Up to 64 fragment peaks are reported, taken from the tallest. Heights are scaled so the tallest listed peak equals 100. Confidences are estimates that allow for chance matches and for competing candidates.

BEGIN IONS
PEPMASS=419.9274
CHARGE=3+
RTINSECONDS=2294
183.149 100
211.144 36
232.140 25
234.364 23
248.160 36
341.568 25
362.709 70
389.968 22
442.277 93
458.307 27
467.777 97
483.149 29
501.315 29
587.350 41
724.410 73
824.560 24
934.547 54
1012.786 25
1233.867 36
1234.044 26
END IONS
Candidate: IPLPIHEVIAR (almost certain)
Elemental formula: C59H100N16O14
Precursor mass error: -0.1 ppm
Explained intensity: 56%
Backbone bonds with an ion: 5 of 10
Protein match: methylcrotonoyl-CoA carboxylase (CTHT_0013320, G0S1E6)
Protein positions: 387-397
Neutral mass: 1256.760 Da
Explained peaks:
m/z 183.149: a2
m/z 211.144: b2
m/z 362.709: y6++
m/z 458.307: y4
m/z 467.777: y8++
m/z 587.350: y5
m/z 724.410: y6
m/z 934.547: y8

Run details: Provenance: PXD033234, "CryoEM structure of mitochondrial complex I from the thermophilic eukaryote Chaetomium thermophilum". Sample: Thermochaetoides thermophila. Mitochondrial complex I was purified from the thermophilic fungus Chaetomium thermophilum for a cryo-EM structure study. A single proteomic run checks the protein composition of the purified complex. Sample details: material: purified mitochondrial complex I. Proteolysis was carried out with trypsin. MS instrument: Orbitrap Fusion Lumos | fragmentation: HCD.